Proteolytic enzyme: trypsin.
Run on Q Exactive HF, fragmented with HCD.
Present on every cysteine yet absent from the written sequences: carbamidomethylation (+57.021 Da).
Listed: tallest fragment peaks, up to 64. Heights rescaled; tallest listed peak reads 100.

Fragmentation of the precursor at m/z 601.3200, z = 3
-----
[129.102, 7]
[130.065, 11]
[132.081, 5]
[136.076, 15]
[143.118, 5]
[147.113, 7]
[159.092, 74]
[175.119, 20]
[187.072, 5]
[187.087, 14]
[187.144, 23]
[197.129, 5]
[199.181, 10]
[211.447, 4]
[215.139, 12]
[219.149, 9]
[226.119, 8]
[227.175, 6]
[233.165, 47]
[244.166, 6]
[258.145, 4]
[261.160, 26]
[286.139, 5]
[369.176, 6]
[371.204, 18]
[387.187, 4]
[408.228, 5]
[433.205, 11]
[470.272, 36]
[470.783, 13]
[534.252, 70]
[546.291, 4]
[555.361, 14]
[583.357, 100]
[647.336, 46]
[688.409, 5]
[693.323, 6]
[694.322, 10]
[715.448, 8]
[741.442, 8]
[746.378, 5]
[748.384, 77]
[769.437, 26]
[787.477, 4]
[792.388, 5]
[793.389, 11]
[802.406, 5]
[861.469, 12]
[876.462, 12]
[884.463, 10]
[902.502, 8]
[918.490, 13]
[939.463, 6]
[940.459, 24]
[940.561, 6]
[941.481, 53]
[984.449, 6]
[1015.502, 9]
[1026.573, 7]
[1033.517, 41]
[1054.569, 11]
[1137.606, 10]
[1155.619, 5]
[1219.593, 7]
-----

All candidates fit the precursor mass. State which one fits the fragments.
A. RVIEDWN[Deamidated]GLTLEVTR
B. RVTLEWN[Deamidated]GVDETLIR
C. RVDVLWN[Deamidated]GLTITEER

C, i.e. RVDVLWN[Deamidated]GLTITEER. b and y ions with a match: 1 for A, 2 for B and 17 for C.

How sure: firm, 99%
Fragment assignments: 159.092 immonium W, 175.119 y1, 187.144 internal LT-CO, 197.129 internal LT-H2O, 215.139 internal LT, 286.139 internal N[Deamidated]GL, 371.204 b3, 387.187 internal N[Deamidated]GLT, 433.205 y3, 470.272 b4, 534.252 y4, 555.361 a5, 583.357 b5, 647.336 y5, 741.442 a6, 748.384 y6, 769.437 b6, 861.469 y7, 884.463 b7, 918.490 y8, 941.481 b8, 1015.502 y9-H2O, 1026.573 a9, 1033.517 y9, 1054.569 b9, 1137.606 b10-H2O, 1155.619 b10, 1219.593 y10